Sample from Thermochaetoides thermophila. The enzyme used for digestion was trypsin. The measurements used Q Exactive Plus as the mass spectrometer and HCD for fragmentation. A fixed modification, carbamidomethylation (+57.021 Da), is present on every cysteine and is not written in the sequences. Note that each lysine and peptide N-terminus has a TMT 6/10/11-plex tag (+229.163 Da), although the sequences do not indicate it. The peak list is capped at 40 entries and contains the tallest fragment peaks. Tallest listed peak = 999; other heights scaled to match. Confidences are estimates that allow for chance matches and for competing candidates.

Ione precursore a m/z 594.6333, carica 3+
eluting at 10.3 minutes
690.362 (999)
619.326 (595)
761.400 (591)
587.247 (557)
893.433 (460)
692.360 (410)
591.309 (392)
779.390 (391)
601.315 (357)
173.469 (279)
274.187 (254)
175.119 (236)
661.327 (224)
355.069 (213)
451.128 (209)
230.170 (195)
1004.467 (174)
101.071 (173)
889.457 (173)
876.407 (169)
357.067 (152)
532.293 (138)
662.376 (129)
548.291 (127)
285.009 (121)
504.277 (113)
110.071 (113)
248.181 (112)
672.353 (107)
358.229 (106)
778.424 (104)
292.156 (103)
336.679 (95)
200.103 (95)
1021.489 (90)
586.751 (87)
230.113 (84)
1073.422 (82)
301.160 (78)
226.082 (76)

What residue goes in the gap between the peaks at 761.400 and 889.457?
Observed 128.057, residue mass 128.059, matched to glutamine (Q).

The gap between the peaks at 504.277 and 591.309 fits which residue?
The match is serine (S): gap 87.032, residue mass 87.032.

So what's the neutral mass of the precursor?
1780.878 Da, the result of (m/z minus 1.00728) times 3.

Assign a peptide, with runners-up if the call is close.
QSSSAAQNSTSTEVR
Confidence: 99%

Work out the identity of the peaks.
101.071 imm(Q), 175.119 y1, 200.103 int AQ, 230.113 int SAA, 230.170 intact tag, 274.187 y2, 358.229 b1, 504.277 y4, 532.293 b3, 591.309 y5, 601.315 b4-H2O, 619.326 b4, 672.353 b5-H2O, 690.362 b5, 692.360 y6, 761.400 b6, 779.390 y7, 876.407 y8-NH3, 889.457 b7, 893.433 y8, 1004.467 y9-NH3, 1021.489 y9

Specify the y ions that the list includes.
y1, y2, y4, y5, y6, y7, y8 and y9.

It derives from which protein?
Acetolactate synthase (CTHT_0031330, G0S4K5, Chaetomium thermophilum), residues 45 to 59.

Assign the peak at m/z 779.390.
m/z 779.390 represents y7, namely the last 7 residues (STSTEVR), charge 1+.